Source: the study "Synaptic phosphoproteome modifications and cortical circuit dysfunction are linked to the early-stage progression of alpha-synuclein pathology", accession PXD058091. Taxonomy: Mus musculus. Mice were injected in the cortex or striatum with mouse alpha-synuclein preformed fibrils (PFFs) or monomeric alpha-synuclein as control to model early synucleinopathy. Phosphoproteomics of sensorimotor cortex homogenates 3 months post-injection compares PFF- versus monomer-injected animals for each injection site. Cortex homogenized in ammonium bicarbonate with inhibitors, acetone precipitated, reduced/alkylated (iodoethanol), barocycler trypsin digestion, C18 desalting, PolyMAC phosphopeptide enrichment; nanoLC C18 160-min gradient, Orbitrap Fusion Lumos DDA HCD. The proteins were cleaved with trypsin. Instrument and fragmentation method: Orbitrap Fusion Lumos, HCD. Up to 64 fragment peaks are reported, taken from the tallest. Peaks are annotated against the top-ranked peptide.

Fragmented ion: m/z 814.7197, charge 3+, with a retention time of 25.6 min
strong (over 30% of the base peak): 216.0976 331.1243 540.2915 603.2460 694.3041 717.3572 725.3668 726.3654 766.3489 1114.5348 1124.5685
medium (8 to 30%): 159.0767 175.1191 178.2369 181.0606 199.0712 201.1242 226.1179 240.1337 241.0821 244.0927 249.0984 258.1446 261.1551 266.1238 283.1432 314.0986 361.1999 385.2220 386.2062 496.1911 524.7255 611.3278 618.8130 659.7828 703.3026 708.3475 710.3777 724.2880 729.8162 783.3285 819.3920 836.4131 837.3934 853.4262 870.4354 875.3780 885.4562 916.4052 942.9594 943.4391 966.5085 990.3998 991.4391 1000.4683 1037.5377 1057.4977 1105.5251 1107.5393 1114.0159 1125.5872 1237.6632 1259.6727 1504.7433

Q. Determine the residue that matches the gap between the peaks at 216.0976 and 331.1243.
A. The step is 115.0267; aspartate (D) has residue mass 115.0269 and matches it.

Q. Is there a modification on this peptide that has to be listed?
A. No reportable modification.

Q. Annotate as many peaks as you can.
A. 540.2915 is y4; 611.3278 is y5; 725.3668 is y6; 853.4262 is y7; 966.5085 is y8; 1037.5377 is y9; 1124.5685 is y10; 1237.6632 is y11; 1114.0159 is y19^2; 216.0976 is b2; 331.1243 is b3; 603.2460 is b10^2; 659.7828 is b11^2; 703.3026 is b12^2; 916.4052 is b16^2; 258.1446 is y2-NH3; 385.2220 is y3-H2O; 386.2062 is y3-NH3; 708.3475 is y6-NH3; 836.4131 is y7-NH3; 1107.5393 is y10-NH3; 1105.5251 is y19-NH3^2; 199.0712 is b2-NH3; 314.0986 is b3-NH3; 694.3041 is b12-H2O^2; 729.8162 is b13-H2O^2; 159.0767 is internal SA; 201.1242 is internal LS; 244.0927 is internal QD; 266.1238 is internal HQ

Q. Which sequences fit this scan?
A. {"SQDLDDHQHELSALQNAHQQK": "99%"}

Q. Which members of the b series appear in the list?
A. b2, b3, b10, b11, b12 and b16.

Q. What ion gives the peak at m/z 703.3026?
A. m/z 703.3026 is identified as b12^2, representing the first 12 residues (SQDLDDHQHELS), charge 2+.

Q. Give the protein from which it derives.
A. Thyroid hormone receptor interactor 11 (Trip11, B2RY51), residues 226 to 246.

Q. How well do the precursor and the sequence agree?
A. m/z calculated: 814.7179. Resulting error: +2.2 ppm.